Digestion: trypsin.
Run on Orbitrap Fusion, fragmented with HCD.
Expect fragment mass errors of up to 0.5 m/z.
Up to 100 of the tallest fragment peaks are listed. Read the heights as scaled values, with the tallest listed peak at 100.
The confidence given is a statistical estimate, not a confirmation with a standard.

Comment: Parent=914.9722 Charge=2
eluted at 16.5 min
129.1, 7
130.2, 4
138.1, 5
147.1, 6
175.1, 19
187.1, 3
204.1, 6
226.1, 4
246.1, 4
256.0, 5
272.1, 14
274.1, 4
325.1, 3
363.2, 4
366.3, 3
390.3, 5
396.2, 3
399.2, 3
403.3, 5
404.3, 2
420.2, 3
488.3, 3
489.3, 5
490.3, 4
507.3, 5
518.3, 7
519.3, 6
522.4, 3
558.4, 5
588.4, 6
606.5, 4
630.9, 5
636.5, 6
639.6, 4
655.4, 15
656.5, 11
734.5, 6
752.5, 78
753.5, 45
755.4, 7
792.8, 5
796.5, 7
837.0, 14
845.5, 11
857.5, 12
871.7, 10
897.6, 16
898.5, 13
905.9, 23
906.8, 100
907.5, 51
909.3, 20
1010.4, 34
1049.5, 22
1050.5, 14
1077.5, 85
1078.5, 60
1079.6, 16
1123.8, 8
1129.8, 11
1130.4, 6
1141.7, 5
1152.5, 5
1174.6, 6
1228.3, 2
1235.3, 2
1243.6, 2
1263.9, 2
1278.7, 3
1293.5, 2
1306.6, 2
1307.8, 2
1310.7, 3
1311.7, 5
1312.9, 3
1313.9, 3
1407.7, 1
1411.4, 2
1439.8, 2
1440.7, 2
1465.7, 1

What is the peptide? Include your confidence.
AYMRNPSSAVPPPAGSVK
Reliability: confident

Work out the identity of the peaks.
y(1)-H2O: 129.1
y(1): 147.1
y(2): 246.1
b(3): 366.3
y(4): 390.3
b(4): 522.4
y(6): 558.4
y(7): 655.4
y(8)-H2O: 734.5
y(8): 752.5
y(8) isotope: 753.5
precursor-H2O(2+): 905.9
a(10): 1049.5
b(10): 1077.5
b(10) isotope: 1078.5
b(11): 1174.6
y(14): 1307.8
b(14): 1439.8